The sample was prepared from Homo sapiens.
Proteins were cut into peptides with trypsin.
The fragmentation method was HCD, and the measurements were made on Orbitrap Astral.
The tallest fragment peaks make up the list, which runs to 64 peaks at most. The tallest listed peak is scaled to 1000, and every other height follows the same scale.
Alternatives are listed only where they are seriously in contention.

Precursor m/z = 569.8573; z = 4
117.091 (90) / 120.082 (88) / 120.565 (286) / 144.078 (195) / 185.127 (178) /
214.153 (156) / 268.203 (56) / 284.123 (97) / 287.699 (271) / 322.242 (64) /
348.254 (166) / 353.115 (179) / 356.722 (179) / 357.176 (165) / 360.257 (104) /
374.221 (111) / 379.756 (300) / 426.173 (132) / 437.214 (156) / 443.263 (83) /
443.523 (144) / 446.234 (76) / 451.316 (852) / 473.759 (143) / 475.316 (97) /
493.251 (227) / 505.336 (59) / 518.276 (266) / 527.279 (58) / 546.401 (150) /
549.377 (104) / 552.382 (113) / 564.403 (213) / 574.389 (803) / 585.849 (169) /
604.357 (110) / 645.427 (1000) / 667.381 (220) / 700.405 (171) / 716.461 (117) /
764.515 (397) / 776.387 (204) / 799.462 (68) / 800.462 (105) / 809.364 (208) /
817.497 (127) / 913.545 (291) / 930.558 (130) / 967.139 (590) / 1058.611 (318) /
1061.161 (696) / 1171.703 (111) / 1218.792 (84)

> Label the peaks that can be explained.
m/z 451.32: y1 +K(tmtpro)
m/z 564.40: y2 +I
m/z 764.52: y4 +SI
m/z 1218.79: y8
m/z 475.32: b2 +(tmtpro)-IG
m/z 574.39: b3 +V
m/z 645.43: b4 +A
m/z 930.56: b7 +IGD
m/z 1058.61: b8 +Q
m/z 1171.70: b9 +I
m/z 546.40: a3
m/z 357.18: DQI internal

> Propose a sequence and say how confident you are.
(tmtpro)-IGVAIGDQILDLSIIK(tmtpro)
Match confidence: 0.99
Alternatives: -

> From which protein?
Fumarylacetoacetase (FAH, P16930), residues 32 to 47.

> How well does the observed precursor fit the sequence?
The theoretical m/z is 569.8576, which gives an error of -0.5 ppm.

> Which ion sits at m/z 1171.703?
It is b9 at m/z 1171.703: the first 9 residues (IGVAIGDQI), charge 1+.

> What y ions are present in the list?
y1, y2, y4 and y8.